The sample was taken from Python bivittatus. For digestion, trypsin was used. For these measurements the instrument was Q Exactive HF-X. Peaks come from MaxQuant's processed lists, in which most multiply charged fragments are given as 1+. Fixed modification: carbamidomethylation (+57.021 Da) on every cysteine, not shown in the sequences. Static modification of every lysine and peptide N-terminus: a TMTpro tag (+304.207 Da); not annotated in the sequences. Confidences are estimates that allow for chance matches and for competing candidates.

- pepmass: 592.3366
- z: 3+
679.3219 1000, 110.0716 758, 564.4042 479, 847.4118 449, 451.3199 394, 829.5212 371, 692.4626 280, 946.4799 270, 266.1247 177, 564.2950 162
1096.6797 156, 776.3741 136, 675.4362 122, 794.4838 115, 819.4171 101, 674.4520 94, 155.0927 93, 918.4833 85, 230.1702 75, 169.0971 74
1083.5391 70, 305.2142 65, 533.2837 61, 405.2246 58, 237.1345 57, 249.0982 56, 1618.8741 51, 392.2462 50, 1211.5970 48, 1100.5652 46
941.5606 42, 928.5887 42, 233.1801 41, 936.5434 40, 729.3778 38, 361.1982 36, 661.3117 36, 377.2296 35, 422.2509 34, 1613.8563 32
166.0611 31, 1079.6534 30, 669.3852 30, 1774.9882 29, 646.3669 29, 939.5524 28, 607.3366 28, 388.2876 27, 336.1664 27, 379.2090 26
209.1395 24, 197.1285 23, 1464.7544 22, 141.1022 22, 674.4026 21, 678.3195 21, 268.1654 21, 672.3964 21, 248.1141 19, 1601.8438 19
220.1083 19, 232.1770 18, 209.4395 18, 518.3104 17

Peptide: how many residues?
11 amino acid residues.

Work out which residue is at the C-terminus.
Lysine (K).

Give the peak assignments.
immonium H at 110.0716, PA-CO internal at 141.1022, PA internal at 169.0971, VH-CO internal at 209.1395, VH internal at 237.1345, HQ internal at 266.1247, PAV internal at 268.1654, whole tag at 305.2142, HQL internal at 379.2090, b1 at 392.2462, PAVH internal at 405.2246, y1 at 451.3199, PAVHQ internal at 533.2837, b3 at 564.2950, y2 at 564.4042, PAVHQL internal at 646.3669, b4-H2O at 661.3117, y3-H2O at 674.4520, y3-NH3 at 675.4362, b4 at 679.3219, y3 at 692.4626, b5 at 776.3741, a6 at 819.4171, y4 at 829.5212, b6 at 847.4118, a7 at 918.4833, y5 at 928.5887, b7 at 946.4799, y7-NH3 at 1079.6534, b8 at 1083.5391, y7 at 1096.6797, b9 at 1211.5970, precursor at 1774.9882

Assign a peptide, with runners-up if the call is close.
* SGDDPAVHQLK (very high, 99%)